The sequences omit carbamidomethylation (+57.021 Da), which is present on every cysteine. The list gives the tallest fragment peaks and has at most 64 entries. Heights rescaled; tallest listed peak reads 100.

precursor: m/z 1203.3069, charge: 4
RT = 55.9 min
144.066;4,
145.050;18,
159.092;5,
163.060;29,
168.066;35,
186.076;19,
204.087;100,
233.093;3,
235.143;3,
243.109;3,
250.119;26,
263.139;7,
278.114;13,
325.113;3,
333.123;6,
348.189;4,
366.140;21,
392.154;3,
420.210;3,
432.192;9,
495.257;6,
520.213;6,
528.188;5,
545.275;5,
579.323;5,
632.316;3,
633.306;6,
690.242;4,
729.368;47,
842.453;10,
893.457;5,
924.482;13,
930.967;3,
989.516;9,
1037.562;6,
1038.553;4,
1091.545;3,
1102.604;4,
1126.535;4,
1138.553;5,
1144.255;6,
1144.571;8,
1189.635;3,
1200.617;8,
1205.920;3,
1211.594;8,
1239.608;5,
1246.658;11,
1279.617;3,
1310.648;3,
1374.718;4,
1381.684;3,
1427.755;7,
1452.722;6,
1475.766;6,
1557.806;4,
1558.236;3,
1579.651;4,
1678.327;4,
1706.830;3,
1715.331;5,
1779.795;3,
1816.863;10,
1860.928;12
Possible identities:
1) NYNQLQDLHIAAAWANMTQGSLFLPHFNSK with an N-glycan of about 1379 Da, composition not settled, taking the precursor as the M+2 isotope peak - strong
Precursor neutral mass: 4809.198 Da
Fragment annotation:
* 144.066 = HexNAc fragment oxonium
* 159.092 = imm(W)
* 168.066 = HexNAc-2H2O oxonium
* 186.076 = HexNAc-H2O oxonium
* 204.087 = HexNAc oxonium
* 243.109 = internal-NQ
* 250.119 = a2
* 278.114 = b2
* 348.189 = y3
* 366.140 = HexHexNAc oxonium
* 392.154 = b3
* 495.257 = y4
* 520.213 = b4
* 528.188 = Hex2HexNAc oxonium
* 632.316 = y5
* 633.306 = b5
* 729.368 = y6
* 842.453 = y7
* 989.516 = y8
* 1102.604 = y9
* 1126.535 = b9
* 1189.635 = y10
* 1211.594 = Y1 3+
* 1239.608 = b10
* 1246.658 = y11
* 1310.648 = b11
* 1374.718 = y12
* 1381.684 = b12
* 1452.722 = b13
* 1475.766 = y13
* 1715.331 = Y0 2+

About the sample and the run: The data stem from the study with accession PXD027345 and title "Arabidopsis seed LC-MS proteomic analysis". The sample was obtained from Arabidopsis thaliana. The sample: strain: Columbia-0; material: germinating seeds; genotype: wild type; extract: total protein, chloroform/methanol precipitation, tryptic digest. Enzyme: trypsin. Peptides were fragmented with HCD and the spectra were recorded on Q Exactive HF.